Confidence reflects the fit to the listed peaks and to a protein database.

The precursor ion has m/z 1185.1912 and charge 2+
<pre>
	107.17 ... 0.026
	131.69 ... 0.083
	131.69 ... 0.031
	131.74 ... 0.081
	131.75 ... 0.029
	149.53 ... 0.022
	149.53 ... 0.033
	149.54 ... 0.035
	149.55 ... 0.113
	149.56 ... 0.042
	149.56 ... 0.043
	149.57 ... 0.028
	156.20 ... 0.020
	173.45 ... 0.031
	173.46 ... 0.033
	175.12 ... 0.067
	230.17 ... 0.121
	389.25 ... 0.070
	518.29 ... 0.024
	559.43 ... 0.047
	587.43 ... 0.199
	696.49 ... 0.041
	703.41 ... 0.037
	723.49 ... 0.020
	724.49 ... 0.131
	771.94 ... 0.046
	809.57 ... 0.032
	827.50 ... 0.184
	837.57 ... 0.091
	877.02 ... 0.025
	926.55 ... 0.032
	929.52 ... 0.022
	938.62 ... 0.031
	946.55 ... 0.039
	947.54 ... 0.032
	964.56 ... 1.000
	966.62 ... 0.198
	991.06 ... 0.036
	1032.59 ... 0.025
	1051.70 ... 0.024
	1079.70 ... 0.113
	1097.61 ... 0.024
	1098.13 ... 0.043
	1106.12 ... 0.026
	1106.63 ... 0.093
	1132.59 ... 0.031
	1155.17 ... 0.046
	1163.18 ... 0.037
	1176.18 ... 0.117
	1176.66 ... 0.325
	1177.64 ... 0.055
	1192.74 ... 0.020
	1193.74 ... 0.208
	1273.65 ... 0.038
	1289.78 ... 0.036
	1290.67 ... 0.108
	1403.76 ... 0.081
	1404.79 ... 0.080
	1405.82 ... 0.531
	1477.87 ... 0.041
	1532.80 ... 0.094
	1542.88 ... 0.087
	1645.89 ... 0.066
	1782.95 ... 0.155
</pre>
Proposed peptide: [TMT6plex]-K[TMT6plex]HLEINPDHPIVETLR
Estimated confidence: 99%
Calculated mass: 2368.3633 Da; Error: +1.9 ppm; Matched intensity: 72%; Cleavages seen: 12 of 15; Order not fixed by the main ion series: P7-D8, P10-I11, T14-L15
Interpreted peaks:
m/z 175.12: y_1
m/z 230.17: tag ion
m/z 389.25: y_3
m/z 518.29: y_4
m/z 559.43: a_1
m/z 587.43: b_1
m/z 696.49: a_2
m/z 703.41: b_8²⁺
m/z 724.49: b_2
m/z 771.94: b_9²⁺
m/z 809.57: a_3
m/z 827.50: y_7
m/z 837.57: b_3
m/z 877.02: b_11²⁺
m/z 926.55: b_12²⁺
m/z 938.62: a_4
m/z 946.55: y_8-H2O
m/z 947.54: y_8-NH3
m/z 964.56: y_8
m/z 966.62: b_4
m/z 991.06: b_13²⁺
m/z 1032.59: b_14-H2O²⁺
m/z 1051.70: a_5
m/z 1079.70: b_5
m/z 1098.13: b_15²⁺
m/z 1176.18: prec-H2O²⁺
m/z 1193.74: b_6
m/z 1273.65: y_11-NH3
m/z 1403.76: y_12
m/z 1405.82: b_8
m/z 1532.80: y_13
m/z 1542.88: b_9
m/z 1645.89: y_14
m/z 1782.95: y_15

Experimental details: Organism: Homo sapiens. The sample: material: sperm from semen; clinical group: normal. The proteins were cleaved with trypsin. Fragmentation by HCD; spectra measured on Orbitrap Fusion.